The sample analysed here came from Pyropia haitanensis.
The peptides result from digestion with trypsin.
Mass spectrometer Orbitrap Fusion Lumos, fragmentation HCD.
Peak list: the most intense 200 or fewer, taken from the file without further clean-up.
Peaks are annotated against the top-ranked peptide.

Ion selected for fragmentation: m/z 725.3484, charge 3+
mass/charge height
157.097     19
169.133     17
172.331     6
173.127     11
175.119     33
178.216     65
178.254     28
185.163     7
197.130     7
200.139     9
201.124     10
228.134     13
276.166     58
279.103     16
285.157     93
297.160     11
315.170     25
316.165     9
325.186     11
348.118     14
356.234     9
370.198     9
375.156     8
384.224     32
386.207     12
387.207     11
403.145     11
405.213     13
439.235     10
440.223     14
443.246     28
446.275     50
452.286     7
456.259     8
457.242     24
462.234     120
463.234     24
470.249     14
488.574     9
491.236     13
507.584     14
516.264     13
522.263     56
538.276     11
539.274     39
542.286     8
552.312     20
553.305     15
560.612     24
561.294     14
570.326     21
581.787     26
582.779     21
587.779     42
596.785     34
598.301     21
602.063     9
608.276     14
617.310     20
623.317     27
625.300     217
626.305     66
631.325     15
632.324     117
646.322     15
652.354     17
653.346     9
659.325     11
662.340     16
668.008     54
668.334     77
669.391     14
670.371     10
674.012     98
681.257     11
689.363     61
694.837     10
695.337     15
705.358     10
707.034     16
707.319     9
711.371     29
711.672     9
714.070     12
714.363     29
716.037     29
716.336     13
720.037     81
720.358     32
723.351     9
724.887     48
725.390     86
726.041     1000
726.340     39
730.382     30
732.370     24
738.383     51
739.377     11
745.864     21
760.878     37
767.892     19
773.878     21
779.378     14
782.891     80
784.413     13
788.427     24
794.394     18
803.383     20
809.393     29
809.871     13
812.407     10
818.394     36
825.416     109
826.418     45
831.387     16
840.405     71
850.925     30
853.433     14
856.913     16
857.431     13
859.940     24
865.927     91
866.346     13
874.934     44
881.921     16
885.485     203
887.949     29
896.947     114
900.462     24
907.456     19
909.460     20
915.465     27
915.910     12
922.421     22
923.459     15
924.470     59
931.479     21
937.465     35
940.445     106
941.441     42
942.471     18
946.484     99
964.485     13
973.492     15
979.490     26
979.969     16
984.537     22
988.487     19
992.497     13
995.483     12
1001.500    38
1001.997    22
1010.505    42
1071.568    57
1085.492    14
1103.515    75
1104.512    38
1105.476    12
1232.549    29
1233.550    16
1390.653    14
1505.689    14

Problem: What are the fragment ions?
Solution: 175.119 [y1] | 276.166 [y2] | 405.213 [y3] | 462.234 [y4] | 625.300 [y5] | 738.383 [y6] | 825.416 [y7] | 940.445 [y8] | 1103.515 [y9] | 1232.549 [y10] | 457.242 [b5] | 570.326 [b6] | 669.391 [b7] | 784.413 [b8] | 608.276 [y5-17] | 720.358 [y6-18] | 922.421 [y8-18] | 1085.492 [y9-18] | 439.235 [b5-18] | 440.223 [b5-17] | 552.312 [b6-18] | 553.305 [b6-17] | 853.433 [b9-18] | 924.470 [b10-18] | 297.160 [int INS-18] | 315.170 [int INS] | 386.207 [int AINS] | 403.145 [int DSAE] | 463.234 [y4 iso1] | 626.305 [y5 iso1] | 826.418 [y7 iso1] | 941.441 [y8 iso1] | 1104.512 [y9 iso1] | 1233.550 [y10 iso1]

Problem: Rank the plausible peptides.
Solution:
* AAINSLVDSAEYDSLYGETR - 0.99

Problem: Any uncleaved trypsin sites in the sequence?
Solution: None.

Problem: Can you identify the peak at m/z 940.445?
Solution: That's y8 at m/z 940.445, in other words the last 8 residues (DSLYGETR), charge 1+.

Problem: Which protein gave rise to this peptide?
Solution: Uncharacterized protein (I4F81_011248, A0ACC3CF90, Pyropia yezoensis), residues 282 to 301.